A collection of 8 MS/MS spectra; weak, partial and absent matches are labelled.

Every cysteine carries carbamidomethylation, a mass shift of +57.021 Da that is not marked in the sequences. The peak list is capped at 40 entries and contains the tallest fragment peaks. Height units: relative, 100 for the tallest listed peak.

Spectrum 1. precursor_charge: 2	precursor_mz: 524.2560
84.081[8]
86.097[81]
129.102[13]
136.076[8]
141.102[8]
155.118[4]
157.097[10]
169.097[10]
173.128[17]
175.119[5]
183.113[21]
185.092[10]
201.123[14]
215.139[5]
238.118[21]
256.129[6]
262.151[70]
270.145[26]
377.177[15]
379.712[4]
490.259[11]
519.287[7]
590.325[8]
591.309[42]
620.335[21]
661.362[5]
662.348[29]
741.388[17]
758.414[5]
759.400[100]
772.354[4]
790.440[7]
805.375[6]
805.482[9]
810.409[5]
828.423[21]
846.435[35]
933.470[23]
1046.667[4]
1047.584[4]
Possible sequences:
1. IEPESMDVK (prob. 60%)
2. anything else (prob. 40%)
Fragment assignments: {"immonium L/I": 86.097, "y4-NH3²⁺": 238.118, "y1-H2O": 129.102, "immonium K-NH3": 84.081, "y7": 805.375, "a2": 215.139}

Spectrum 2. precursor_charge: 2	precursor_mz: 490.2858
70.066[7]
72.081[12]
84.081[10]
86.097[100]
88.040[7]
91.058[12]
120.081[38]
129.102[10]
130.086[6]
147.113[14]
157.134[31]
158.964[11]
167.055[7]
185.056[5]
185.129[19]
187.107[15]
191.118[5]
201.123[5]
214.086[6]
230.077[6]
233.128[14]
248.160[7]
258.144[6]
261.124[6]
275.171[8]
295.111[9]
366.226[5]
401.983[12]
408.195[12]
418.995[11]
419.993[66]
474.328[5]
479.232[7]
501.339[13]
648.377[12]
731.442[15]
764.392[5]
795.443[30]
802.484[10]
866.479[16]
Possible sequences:
1. LAFM(ox)LIQK (prob. 99%)
Monoisotopic mass: 978.5572 Da | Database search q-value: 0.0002 | Source protein: Putative electron-transfer flavoprotein /FAD-dependent / fixCX-like protein (fixC, A0A2K5AT32) | Protein's organism: Candidatus Nitrosocaldus
Fragment assignments: {"immonium L/I": 86.097, "immonium F": 120.081, "a2": 157.134, "y6": 795.443, "b2": 185.129, "y7": 866.479, "y6-CH4SO": 731.442, "y1": 147.113, "y4": 501.339, "y5": 648.377, "int. FM(ox)L": 408.195, "y1-H2O": 129.102, "y7-CH4SO": 802.484, "immonium K-NH3": 84.081, "int. FM(ox)": 295.111, "y2": 275.171, "b4": 479.232, "y2-NH3": 258.144, "y1-NH3": 130.086}

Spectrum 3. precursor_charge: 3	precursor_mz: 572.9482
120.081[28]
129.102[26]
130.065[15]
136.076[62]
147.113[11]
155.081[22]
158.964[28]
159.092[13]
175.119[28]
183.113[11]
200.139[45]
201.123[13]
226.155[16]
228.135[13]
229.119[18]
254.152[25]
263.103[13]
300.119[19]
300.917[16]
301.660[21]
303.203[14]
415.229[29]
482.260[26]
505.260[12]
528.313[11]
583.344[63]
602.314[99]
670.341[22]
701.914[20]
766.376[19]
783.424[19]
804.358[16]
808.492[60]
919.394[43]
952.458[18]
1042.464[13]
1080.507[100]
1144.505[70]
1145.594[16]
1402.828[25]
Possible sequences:
1. YKVM(ox)IDWYPSDVGK (prob. 90%)
Monoisotopic mass: 1715.8229 Da | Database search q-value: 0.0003 | Source protein: Peptide/opine/nickel ABC uptake transporter, substrate-binding protein (NCAV_0776, A0A2K5AQR5) | Protein's organism: Candidatus Nitrosocaldus
Fragment assignments: {"y6": 602.314, "immonium Y": 136.076, "y1-H2O": 129.102, "y6²⁺": 301.660, "b6": 766.376, "int. PSD": 300.119, "b7": 952.458, "y3": 303.203, "immonium W": 159.092, "y5": 505.260, "y1": 147.113}

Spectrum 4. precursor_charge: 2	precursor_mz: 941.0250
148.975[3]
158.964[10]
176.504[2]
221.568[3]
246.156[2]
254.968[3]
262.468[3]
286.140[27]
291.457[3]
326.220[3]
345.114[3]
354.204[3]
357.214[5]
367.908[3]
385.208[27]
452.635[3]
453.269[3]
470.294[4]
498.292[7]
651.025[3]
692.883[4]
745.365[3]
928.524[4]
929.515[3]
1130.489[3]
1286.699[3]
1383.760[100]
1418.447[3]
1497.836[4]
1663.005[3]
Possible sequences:
1. GDIVIPASSIEQAQIIAR (prob. 90%)
Monoisotopic mass: 1880.0367 Da | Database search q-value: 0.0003 | Source protein: Zinc-ribbon domain-containing protein (NCAV_1500, A0A2K5ASN7) | Protein's organism: Candidatus Nitrosocaldus
Fragment assignments: {"y13": 1383.760, "b3": 286.140, "b4": 385.208, "b5": 498.292, "a4": 357.214, "a5": 470.294, "y8": 928.524, "y12": 1286.699, "y2": 246.156}

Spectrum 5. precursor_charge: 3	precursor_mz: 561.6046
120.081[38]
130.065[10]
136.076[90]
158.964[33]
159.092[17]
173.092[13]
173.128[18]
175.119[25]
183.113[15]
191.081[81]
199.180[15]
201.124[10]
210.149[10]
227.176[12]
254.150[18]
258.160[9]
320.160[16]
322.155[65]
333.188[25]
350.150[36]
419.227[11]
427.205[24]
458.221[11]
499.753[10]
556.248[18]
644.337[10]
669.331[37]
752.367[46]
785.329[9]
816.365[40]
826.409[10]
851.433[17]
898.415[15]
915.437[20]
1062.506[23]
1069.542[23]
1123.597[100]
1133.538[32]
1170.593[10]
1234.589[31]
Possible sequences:
1. YWVTAFVM(ox)LEHDR (prob. 99%)
Monoisotopic mass: 1681.7923 Da | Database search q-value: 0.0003 | Source protein: YNCE-like beta-propeller domain-containing protein (NCAV_0415, A0A2K5APS5) | Protein's organism: Candidatus Nitrosocaldus
Fragment assignments: {"immonium Y": 136.076, "a2": 322.155, "y6-CH4SO": 752.367, "y6": 816.365, "immonium F": 120.081, "y5": 669.331, "b2": 350.150, "y9": 1133.538, "y10": 1234.589, "y1": 175.119, "y3": 427.205, "y9-CH4SO": 1069.542, "y8": 1062.506, "y7": 915.437, "y4": 556.248, "int. VT-CO": 173.128, "immonium W": 159.092, "y7-CH4SO": 851.433, "int. TAF": 320.160, "y7-NH3": 898.415, "int. VT-H2O": 183.113, "int. TA": 173.092, "y7²⁺": 458.221, "int. VTAF": 419.227, "int. VT": 201.124, "y10-CH4SO": 1170.593}

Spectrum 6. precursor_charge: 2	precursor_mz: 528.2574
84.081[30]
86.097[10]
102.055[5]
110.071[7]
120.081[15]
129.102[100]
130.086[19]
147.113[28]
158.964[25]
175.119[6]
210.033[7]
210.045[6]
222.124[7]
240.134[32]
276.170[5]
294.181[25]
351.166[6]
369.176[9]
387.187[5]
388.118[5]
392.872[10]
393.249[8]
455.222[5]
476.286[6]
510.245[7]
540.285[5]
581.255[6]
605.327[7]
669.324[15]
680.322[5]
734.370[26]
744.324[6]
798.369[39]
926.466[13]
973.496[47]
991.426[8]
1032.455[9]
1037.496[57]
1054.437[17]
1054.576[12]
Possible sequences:
1. EKEEM(ox)VFK (prob. 99%)
Monoisotopic mass: 1054.5005 Da | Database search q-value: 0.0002 | Source protein: Oligopeptide transport ATP-binding protein AppF (appF, A0A2K5AS19) | Protein's organism: Candidatus Nitrosocaldus
Fragment assignments: {"y1-H2O": 129.102, "y6": 798.369, "b2-H2O": 240.134, "immonium K-NH3": 84.081, "y1": 147.113, "y6-CH4SO": 734.370, "y2": 294.181, "y1-NH3": 130.086, "y5": 669.324, "immonium F": 120.081, "y7": 926.466, "b3-H2O": 369.176, "y3": 393.249, "y5-CH4SO": 605.327, "y4-CH4SO": 476.286, "b6-H2O": 744.324, "y7-NH3²⁺": 455.222, "a1": 102.055, "y4": 540.285, "b3": 387.187, "y2-H2O": 276.170}

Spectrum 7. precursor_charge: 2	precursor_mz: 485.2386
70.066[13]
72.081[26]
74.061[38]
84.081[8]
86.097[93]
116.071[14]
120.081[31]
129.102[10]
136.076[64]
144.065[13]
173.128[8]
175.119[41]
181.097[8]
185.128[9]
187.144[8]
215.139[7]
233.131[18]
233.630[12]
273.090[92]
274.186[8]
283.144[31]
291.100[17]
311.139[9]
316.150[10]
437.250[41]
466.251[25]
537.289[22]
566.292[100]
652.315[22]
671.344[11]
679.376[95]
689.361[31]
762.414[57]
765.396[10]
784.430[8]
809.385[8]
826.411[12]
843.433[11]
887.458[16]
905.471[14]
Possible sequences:
1. (ac)-TM(ox)IEYVR (prob. 99%)
Monoisotopic mass: 968.4637 Da | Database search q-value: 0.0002 | Source protein: Poly(R)-hydroxyalkanoic acid synthase (phbC, A0A2K5APY0) | Protein's organism: Candidatus Nitrosocaldus
Fragment assignments: {"y4": 566.292, "y5": 679.376, "immonium L/I": 86.097, "b2-H2O": 273.090, "immonium Y": 136.076, "y6-CH4SO": 762.414, "y3": 437.250, "y1": 175.119, "immonium T": 74.061, "immonium V": 72.081, "b2": 291.100, "a1": 116.071, "b1": 144.065, "y6": 826.411, "y2": 274.186, "y6-NH3": 809.385}

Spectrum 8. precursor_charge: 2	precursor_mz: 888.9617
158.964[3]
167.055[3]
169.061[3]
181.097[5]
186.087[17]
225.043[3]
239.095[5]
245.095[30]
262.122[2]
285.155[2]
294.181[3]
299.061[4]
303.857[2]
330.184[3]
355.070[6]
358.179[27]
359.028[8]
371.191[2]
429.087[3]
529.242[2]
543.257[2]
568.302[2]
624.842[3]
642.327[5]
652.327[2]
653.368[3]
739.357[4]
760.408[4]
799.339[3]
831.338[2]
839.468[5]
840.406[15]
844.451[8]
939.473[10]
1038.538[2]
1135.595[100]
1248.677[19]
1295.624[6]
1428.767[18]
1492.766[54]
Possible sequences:
1. ANVPM(ox)LPVVTSTSTSTR (prob. 98%)
Monoisotopic mass: 1775.9087 Da | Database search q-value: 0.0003 | Source protein: Protoheme IX farnesyltransferase (ctaB, A0A2K5ANX2) | Protein's organism: Candidatus Nitrosocaldus
Fragment assignments: {"y11": 1135.595, "y14": 1492.766, "int. PM(ox)": 245.095, "int. PM(ox)L": 358.179, "y12": 1248.677, "y14-CH4SO": 1428.767, "b2": 186.087, "y8": 840.406, "y9": 939.473, "b6": 642.327, "y7": 739.357, "y12²⁺": 624.842, "b2-NH3": 169.061, "int. PM(ox)LPVV": 653.368, "y10": 1038.538, "b3": 285.155, "b5": 529.242, "y6": 652.327, "y11²⁺": 568.302}

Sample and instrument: Sample: Candidatus Nitrosocaldus cavascurensis. Enzymatic digestion was performed using trypsin. Mass spectrometer: Q Exactive HF. Peaks come from MaxQuant's processed lists, in which most multiply charged fragments are given as 1+.